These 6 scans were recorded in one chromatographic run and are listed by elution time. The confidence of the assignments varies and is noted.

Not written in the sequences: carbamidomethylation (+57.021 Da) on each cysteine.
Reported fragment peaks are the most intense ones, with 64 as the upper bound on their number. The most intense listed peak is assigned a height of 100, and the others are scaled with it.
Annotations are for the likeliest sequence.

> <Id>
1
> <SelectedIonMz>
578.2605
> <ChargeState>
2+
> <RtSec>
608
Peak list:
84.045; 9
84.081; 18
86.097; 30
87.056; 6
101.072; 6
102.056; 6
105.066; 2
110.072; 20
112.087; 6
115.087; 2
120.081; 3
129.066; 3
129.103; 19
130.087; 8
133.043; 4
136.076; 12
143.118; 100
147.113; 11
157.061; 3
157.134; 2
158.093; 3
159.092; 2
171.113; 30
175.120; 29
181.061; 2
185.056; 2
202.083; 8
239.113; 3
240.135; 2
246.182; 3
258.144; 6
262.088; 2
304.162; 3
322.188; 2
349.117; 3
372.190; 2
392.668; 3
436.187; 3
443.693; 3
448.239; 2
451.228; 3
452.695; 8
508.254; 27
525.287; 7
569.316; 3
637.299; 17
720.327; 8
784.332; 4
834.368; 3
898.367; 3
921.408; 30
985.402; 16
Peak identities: {"175.12": "y1 +R", "898.37": "y7", "985.40": "y8 +S", "171.11": "b2 +IG", "258.14": "b3 +S", "720.33": "b7", "158.09": "y1-NH3", "240.14": "b3-H2O", "143.12": "a2", "262.09": "int(CT)", "84.05": "immonium E-H2O", "86.10": "immonium L/I", "102.06": "immonium E", "112.09": "immonium R-NH3", "120.08": "immonium F", "133.04": "immonium C(cam)"}
Possible peptides:
1. IGSFDEACTR, fairly high, 90%

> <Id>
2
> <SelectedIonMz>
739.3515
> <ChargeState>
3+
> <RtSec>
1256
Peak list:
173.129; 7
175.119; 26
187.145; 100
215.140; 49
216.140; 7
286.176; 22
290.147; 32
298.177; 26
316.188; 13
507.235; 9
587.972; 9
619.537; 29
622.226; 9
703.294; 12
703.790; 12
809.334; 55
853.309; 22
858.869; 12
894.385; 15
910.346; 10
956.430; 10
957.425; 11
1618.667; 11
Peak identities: {"175.12": "y1 +R", "290.15": "y2 +D", "622.23": "y5 +CGD", "853.31": "y8 +GSS", "703.29": "y13(2+)", "809.33": "y15(2+) +PD", "858.87": "y16(2+) +V", "894.39": "y17(2+) +A", "215.14": "b2 +TI", "316.19": "b3 +T", "298.18": "b3-H2O", "187.15": "a2", "286.18": "int(TIA)", "703.79": "y13(2+) 13C"}
Possible peptides:
1. TITIAVPDKATHDGSSCGDDR, high, 99%

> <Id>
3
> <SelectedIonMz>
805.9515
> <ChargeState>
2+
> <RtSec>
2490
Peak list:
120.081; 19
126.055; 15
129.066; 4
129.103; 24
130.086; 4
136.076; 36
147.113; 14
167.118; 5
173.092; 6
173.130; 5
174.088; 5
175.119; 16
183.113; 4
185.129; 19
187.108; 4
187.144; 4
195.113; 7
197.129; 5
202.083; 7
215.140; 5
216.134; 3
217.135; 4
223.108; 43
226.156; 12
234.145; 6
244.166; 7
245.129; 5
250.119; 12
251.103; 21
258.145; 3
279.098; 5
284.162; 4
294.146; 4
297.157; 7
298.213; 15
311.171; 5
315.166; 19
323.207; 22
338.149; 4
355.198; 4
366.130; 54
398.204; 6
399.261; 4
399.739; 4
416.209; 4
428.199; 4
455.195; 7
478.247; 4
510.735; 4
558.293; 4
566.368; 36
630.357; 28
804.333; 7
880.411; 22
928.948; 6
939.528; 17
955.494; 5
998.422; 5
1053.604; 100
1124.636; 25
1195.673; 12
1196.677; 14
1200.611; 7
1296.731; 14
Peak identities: {"175.12": "y1 +R", "630.36": "y6", "1053.60": "y10", "1124.64": "y11 +A", "1195.67": "y12 +A", "1296.73": "y13 +T", "202.08": "b2 +NS", "315.17": "b3 +L", "416.21": "b4 +T", "558.29": "b6 +AA", "939.53": "y9-NH3", "297.16": "b3-H2O", "398.20": "b4-H2O", "174.09": "a2", "311.17": "int(PVN)", "1196.68": "y12 13C"}
Possible peptides:
1. NSLTAAPVNLPGTSLR, fairly high, 90%

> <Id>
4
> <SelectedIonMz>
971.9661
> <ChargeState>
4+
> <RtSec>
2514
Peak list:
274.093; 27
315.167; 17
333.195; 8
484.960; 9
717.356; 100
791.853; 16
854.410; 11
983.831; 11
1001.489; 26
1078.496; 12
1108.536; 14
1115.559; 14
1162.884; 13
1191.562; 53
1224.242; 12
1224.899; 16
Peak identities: {"333.20": "y2 +WK", "717.36": "y6", "854.41": "y7 +H", "1001.49": "y8 +F", "315.17": "b3 +SQV"}
Possible peptides:
1. SQVSYSTQDNTAHGHRDYVPVEGELLFHPGETWK, low, 60%
2. something unlisted, low, 40%

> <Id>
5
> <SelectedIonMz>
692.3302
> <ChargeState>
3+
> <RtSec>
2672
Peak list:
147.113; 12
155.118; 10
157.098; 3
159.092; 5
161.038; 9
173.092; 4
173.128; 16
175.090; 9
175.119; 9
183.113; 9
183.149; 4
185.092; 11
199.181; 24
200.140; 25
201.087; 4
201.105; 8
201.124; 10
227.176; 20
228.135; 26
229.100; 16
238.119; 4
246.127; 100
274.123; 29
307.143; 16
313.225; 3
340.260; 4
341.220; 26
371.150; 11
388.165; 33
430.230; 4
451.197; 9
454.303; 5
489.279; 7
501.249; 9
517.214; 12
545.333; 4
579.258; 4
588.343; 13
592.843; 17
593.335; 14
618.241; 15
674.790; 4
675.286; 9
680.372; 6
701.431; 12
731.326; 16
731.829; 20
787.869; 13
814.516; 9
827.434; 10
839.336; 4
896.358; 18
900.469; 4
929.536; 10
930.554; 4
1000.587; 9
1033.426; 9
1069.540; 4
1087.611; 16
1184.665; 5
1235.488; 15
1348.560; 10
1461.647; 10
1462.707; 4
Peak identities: {"147.11": "y1 +K", "307.14": "y2 +C", "451.20": "y4 +GS", "579.26": "y5 +Q", "839.34": "y7 +ME", "896.36": "y8 +G", "1033.43": "y9 +H", "517.21": "y9(2+)", "1235.49": "y11 +SD", "618.24": "y11(2+)", "1348.56": "y12 +I", "674.79": "y12(2+)", "1461.65": "y13 +L", "731.33": "y13(2+)", "787.87": "y14(2+) +I", "274.12": "b2 +CL", "388.17": "b3 +N", "501.25": "b4 +L", "246.13": "a2", "173.13": "int(IS-CO)", "183.11": "int(IS-H2O)", "199.18": "int(LI-CO)", "200.14": "int(LN-CO)", "201.12": "int(IS)", "227.18": "int(LI)", "228.14": "int(LN)", "340.26": "int(LIL)", "341.22": "int(LNL)", "454.30": "int(LNLI)", "731.83": "y13(2+) 13C"}
Possible peptides:
1. CLNLILISDHGMEQGSCK, high, 99%

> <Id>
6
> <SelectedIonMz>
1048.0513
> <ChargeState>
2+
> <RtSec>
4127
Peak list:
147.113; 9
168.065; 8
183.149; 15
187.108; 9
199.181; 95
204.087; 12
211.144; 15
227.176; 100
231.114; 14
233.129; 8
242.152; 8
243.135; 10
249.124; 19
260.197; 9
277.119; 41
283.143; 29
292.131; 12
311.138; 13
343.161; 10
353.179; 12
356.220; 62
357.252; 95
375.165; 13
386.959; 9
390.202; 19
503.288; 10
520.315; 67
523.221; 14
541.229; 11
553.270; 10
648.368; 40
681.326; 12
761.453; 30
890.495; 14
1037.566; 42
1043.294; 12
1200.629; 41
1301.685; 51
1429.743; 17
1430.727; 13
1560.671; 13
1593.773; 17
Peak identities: {"147.11": "y1 +K", "260.20": "y2 +L", "357.25": "y3 +P", "520.32": "y4 +Y", "648.37": "y5 +Q", "761.45": "y6 +I", "890.50": "y7 +E", "1037.57": "y8 +F", "1200.63": "y9 +Y", "1301.69": "y10 +T", "1429.74": "y11 +Q", "227.18": "b2 +LL", "356.22": "b3 +E", "503.29": "b4 +F", "199.18": "a2", "183.15": "int(PL-CO)", "211.14": "int(PL)", "242.15": "int(IQ)", "243.14": "int(LE)", "249.12": "int(EF-CO)", "277.12": "int(EF)", "283.14": "int(FY-CO)", "292.13": "int(YQ)", "311.14": "int(FY)", "390.20": "int(LEF)", "541.23": "int(TYFE)", "553.27": "int(LEFY)"}
Possible peptides:
1. LLEFYQTYFEIQYPLK, high, 99%

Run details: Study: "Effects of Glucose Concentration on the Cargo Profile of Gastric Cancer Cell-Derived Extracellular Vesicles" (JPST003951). Sample: Mus musculus. The study asks how glucose availability shapes the cargo of extracellular vesicles released by gastric cancer cells. GAN-KP mouse gastric cancer cells were cultured in normal glucose, high glucose or long-term high glucose (a model of chronic diabetes), and EVs from the conditioned media were profiled by proteomics and transcriptomics. Enzymatic digestion was performed using trypsin. Instrument | Q Exactive.